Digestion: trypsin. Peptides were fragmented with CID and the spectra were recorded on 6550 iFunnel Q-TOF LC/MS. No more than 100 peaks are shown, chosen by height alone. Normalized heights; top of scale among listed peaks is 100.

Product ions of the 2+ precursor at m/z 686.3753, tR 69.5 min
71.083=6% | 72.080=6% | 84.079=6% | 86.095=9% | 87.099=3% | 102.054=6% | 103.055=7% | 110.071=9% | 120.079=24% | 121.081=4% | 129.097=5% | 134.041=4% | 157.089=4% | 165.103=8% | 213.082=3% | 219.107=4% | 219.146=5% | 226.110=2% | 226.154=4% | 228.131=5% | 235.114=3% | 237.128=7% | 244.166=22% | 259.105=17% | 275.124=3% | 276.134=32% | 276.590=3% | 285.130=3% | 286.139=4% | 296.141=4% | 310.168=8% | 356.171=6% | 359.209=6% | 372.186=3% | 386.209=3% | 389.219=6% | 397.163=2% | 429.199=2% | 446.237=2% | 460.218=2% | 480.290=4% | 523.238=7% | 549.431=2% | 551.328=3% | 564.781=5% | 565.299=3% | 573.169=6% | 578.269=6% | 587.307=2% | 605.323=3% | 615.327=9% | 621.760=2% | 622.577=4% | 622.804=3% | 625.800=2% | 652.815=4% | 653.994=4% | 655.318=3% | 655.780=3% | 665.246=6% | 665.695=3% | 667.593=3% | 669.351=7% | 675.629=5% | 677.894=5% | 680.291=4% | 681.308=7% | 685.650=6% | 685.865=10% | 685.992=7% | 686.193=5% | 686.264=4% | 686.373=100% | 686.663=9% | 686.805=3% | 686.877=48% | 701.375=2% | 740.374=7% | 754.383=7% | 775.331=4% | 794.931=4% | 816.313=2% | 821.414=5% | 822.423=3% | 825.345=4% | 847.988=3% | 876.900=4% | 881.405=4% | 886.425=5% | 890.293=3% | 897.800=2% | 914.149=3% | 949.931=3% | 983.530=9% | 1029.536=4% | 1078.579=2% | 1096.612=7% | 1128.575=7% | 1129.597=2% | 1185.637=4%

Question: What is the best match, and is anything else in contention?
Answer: FQIGEVFAHVPK 99%

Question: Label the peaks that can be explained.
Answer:
* 686.373 = prec^2
* 686.877 = prec^2 13C
* 276.134 = b2
* 120.079 = imm F
* 244.166 = y2
* 259.105 = b2-NH3
* 86.095 = imm L/I
* 983.530 = y9
* 110.071 = imm H
* 1096.612 = y10
* 1128.575 = b10
* 389.219 = b3
* 72.080 = imm V
* 102.054 = imm E
* 356.171 = internal FAH
* 821.414 = b7
* 480.290 = y4
* 121.081 = imm F 13C
* 286.139 = internal GEV
* 226.154 = y2-H2O
* 551.328 = y5
* 822.423 = b7 13C
* 372.186 = b3-NH3
* 446.237 = b4

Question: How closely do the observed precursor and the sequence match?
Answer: +1.0 ppm, based on a calculated m/z of 686.3746.

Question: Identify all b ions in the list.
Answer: b2, b3, b4, b7 and b10.

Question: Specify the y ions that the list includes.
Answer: y2, y4, y5, y9 and y10.